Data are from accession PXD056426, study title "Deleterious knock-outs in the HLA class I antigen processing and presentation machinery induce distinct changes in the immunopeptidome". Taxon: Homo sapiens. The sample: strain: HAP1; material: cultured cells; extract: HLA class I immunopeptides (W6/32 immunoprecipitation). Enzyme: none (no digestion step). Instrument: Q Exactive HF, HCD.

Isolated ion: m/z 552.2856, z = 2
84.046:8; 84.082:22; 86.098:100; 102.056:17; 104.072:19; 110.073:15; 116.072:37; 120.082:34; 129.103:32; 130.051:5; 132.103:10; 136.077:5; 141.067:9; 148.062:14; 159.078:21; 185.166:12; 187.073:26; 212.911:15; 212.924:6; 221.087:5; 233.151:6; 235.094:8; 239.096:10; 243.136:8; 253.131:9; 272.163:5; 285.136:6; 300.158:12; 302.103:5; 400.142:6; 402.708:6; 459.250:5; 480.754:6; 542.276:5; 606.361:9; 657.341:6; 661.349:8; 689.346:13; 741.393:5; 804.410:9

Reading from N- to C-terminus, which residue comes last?
P = proline.

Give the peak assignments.
mz,ion
116.072,y1
253.131,y2
657.341,y5
804.410,y6
402.708,y6++
459.250,y7++
187.073,b2
300.158,b3
159.078,a2
272.163,a3
243.136,int(EI)
285.136,int(FH)
542.276,int(EKFH)
84.046,immonium E-H2O
84.082,immonium K-NH3
86.098,immonium L/I
102.056,immonium E
110.073,immonium H
120.082,immonium F

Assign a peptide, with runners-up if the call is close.
GEIFEKFHP, confident

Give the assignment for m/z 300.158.
The peak at m/z 300.158 belongs to b3, i.e. the first 3 residues (GEI), charge 1+.